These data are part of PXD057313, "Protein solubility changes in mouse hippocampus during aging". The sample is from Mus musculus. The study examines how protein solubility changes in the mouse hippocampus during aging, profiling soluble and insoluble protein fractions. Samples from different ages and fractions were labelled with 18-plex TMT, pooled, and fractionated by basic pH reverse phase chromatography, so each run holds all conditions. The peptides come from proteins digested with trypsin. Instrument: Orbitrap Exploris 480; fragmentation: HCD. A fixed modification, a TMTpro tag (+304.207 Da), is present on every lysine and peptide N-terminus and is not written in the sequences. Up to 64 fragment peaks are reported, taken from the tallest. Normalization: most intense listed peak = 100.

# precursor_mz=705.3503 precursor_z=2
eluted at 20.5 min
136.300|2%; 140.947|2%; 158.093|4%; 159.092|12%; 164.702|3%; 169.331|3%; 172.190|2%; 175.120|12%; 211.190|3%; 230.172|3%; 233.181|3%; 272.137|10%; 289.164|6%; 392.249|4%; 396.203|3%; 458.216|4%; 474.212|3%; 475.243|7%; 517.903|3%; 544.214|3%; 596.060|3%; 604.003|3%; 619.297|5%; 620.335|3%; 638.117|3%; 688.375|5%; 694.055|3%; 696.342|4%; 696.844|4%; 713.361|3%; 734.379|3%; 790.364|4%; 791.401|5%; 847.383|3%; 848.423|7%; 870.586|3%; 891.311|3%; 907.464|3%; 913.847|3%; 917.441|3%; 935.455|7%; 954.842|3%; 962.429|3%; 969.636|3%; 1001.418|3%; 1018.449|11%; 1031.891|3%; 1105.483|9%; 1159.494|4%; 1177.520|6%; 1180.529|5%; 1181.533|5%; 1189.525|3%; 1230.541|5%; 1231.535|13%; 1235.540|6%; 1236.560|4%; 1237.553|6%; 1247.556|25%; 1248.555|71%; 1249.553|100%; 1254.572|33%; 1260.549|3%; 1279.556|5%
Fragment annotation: 175.120 y1+ | 289.164 y3+ | 475.243 y4+ | 619.297 y6+ | 790.364 y9+ | 847.383 y10+ | 1018.449 y13+ | 392.249 b1+ | 620.335 b5+ | 734.379 b7+ | 791.401 b8+ | 848.423 b9+ | 935.455 b10+ | 158.093 y1-NH3+ | 272.137 y3-NH3+ | 458.216 y4-NH3+ | 1001.418 y13-NH3+ | 917.441 b10-H2O+ | 907.464 a10+ | 696.342 p-H2O++ | 159.092 imm(W) | 696.844 p-H2O++ isotope
Sequence: SGGGGGGGGSWGGR
Confidence in the match: 99%
Modified residues: only the fixed ones | Calculated mass: 1408.6768 Da | Error: +6.5 ppm | Matched intensity: 25% | Bond coverage: 9 of 13 | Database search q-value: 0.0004 | Organism: Mus musculus | Neutral mass: 1408.686 Da | Residues whose order the peaks leave open: none